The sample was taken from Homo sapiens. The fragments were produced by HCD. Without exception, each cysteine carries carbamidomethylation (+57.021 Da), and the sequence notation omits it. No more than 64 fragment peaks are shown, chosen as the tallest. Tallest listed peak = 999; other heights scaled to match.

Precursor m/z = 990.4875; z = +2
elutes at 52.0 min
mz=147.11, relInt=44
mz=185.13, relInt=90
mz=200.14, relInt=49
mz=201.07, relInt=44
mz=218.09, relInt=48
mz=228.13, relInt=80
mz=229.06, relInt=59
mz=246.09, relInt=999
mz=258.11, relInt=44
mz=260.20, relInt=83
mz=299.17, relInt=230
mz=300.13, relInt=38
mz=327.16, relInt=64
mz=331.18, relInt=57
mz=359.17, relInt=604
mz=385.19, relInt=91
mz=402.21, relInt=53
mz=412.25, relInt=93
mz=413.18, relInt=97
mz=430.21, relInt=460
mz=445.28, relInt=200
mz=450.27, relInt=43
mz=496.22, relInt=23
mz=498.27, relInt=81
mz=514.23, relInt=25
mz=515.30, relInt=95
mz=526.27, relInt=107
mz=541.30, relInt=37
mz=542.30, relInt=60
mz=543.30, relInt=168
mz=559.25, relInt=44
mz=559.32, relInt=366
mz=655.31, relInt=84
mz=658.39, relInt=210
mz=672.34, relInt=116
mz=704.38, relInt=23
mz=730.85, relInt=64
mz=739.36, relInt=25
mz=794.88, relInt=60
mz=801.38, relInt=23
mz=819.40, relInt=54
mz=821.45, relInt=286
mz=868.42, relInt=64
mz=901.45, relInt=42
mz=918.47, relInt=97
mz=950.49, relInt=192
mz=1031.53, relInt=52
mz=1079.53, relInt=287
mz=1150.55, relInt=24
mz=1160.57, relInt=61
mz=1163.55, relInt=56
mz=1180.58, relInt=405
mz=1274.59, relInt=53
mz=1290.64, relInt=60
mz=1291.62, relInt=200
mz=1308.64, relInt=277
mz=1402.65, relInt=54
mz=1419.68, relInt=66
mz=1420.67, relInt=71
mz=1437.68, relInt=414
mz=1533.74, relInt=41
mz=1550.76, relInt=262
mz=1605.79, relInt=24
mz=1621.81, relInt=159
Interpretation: MNIALEQTEEYVNGQLK [99%]
Modifications: none; Molecular formula: C85H138N22O30S; Calculated monoisotopic mass: 1978.9670 Da; Mass error: -3.3 ppm; Explained intensity: 87%; Species: Homo sapiens; Residues the ladder does not order: M1-N2, G14-Q15
What each peak is:
y1 147.11
IA internal 185.13
NI-CO internal 200.14
a2 218.09
NI internal 228.13
b2-NH3 229.06
b2 246.09
EQ internal 258.11
y2 260.20
NIA internal 299.17
NGQ internal 300.13
a3 331.18
b3 359.17
a4 402.21
NIAL internal 412.25
b4-NH3 413.18
b4 430.21
y4 445.28
a5 515.30
b5-NH3 526.27
y5-NH3 542.30
b5 543.30
y5 559.32
b6-NH3 655.31
y6 658.39
b6 672.34
y7 821.45
b8 901.45
y8 950.49
y9 1079.53
y10-NH3 1163.55
y10 1180.58
y11-H2O 1290.64
y11-NH3 1291.62
y11 1308.64
y12-H2O 1419.68
y12-NH3 1420.67
y12 1437.68
y13-NH3 1533.74
y13 1550.76
y14 1621.81